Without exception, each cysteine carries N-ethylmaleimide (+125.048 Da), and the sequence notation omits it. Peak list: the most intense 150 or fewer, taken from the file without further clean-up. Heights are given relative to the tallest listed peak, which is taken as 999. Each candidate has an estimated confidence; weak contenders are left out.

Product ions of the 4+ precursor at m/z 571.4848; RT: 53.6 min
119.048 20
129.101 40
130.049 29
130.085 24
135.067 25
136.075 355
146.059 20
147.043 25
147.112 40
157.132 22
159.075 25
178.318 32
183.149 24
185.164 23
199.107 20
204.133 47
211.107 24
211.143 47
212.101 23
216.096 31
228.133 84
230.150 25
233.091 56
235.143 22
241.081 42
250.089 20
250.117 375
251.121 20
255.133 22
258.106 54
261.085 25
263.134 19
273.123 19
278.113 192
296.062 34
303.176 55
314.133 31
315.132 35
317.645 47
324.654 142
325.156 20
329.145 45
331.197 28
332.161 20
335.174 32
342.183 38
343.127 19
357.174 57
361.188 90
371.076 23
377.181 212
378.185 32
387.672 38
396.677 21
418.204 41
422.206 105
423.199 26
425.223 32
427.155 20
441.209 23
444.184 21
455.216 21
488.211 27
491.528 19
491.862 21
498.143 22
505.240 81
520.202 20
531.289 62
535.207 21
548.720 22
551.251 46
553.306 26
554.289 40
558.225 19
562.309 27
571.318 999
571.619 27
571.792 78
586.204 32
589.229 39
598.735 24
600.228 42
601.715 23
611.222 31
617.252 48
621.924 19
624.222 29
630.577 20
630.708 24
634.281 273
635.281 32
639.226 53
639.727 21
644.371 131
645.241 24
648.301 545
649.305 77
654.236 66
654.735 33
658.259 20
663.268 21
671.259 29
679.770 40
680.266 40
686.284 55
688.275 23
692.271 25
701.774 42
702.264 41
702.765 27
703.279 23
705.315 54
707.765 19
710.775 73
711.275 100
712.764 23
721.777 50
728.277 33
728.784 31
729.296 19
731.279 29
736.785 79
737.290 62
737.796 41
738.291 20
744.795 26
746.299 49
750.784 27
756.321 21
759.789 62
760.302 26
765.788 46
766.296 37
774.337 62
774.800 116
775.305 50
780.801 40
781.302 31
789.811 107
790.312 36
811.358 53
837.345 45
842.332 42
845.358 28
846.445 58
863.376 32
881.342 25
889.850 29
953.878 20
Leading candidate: unknown
Neutral mass: 2281.910 Da

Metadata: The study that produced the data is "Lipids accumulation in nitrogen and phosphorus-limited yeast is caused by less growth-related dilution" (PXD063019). Species listed for the study: Yarrowia lipolytica and Rhodotorula toruloides. Digestion was done with trypsin. Which fragmentation method? HCD.